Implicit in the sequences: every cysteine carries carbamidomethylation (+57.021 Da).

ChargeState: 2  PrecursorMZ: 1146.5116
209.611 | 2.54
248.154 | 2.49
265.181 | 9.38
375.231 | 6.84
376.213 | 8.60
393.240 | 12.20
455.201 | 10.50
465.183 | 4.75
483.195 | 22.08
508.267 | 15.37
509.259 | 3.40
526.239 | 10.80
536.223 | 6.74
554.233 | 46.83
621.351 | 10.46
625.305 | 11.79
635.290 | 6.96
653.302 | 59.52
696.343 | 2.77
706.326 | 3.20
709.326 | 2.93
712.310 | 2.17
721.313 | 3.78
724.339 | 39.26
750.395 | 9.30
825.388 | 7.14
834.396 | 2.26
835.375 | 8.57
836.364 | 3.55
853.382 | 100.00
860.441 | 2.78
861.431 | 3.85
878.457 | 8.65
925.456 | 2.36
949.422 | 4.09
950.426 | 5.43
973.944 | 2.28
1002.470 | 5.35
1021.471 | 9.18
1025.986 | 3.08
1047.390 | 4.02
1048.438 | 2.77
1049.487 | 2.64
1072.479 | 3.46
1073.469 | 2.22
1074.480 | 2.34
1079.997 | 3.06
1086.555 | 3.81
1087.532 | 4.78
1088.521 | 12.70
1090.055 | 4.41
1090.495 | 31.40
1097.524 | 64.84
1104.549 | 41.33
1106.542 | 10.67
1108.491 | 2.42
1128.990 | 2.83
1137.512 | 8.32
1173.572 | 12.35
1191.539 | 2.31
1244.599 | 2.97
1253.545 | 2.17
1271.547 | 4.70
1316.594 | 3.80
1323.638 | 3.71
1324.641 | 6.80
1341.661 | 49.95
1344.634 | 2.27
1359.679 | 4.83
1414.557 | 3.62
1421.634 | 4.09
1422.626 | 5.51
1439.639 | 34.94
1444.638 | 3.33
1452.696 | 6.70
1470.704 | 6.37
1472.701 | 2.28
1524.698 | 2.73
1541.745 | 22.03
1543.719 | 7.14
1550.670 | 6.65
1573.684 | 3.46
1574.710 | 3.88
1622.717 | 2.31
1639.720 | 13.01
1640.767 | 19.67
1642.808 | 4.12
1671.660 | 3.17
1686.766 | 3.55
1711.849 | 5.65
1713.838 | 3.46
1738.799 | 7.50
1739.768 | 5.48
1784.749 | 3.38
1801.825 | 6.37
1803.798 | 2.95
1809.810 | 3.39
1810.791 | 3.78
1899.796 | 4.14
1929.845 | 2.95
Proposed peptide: SGGSGHAVAEPAS(ph)PEQELDQNK(+4) (prob. 99%)
Modified residues: phosphorylation on S13 and a SILAC label on K22
Chemical formula: C90H139[2H]4N28O40P
Monoisotopic mass: 2291.0005 Da
Bonds covered: 16 of 21
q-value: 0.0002
Protein match: Proliferation marker protein Ki-67 (MKI67, P46013)
Location: 296-317
Organism: Homo sapiens
Order taken from the database: S1-G2, G3-G5, P14-E15, N21-K22
Fragment annotation: y2 (265.181), y3 (393.240), y4 (508.267), y5 (621.351), y6 (750.395), y7 (878.457), y9 (1104.549), y10 (1271.547), y12 (1439.639), y14 (1639.720), y15 (1738.799), y16 (1809.810), y17++ (973.944), y20++ (1074.480), b6 (483.195), b7 (554.233), b8 (653.302), b9 (724.339), b10 (853.382), b11 (950.426), b12 (1021.471), b15 (1414.557), b17 (1671.660), b18 (1784.749), y2-NH3 (248.154), y3-H2O (375.231), y3-NH3 (376.213), y7-H2O (860.441), y7-NH3 (861.431), y9-NH3 (1087.532), y10-H3PO4 (1173.572), y10-H2O (1253.545), y11-H3PO4 (1244.599), y12-H3PO4 (1341.661), y12-H2O (1421.634), y13-H3PO4 (1470.704), y13-H2O (1550.670), y14-H3PO4 (1541.745), y16-H3PO4 (1711.849), b6-H2O (465.183), b7-H2O (536.223), b8-H2O (635.290), b9-H2O (706.326), b10-H2O (835.375), b13-H3PO4 (1090.495), b15-H3PO4 (1316.594), b16-H3PO4 (1444.638), b17-H3PO4 (1573.684), b18-H3PO4 (1686.766), b20-H3PO4 (1929.845), a6 (455.201), a7 (526.239), a8 (625.305), a9 (696.343), a10 (825.388), precursor-H3PO4++ (1097.524), precursor-H2O++ (1137.512), y12-H2O 13C (1422.626)

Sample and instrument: Sample: Homo sapiens. Sample details: strain: Jurkat (CD22BBz CAR clone) co-incubated with NALM6; material: cells; time: 15 min co-incubation; extract: phosphopeptides (TiO2 and Fe-NTA enrichment); fraction: high pH fraction 11. Proteolytic enzyme: trypsin. Spectra from Q Exactive HF-X, fragmentation method HCD.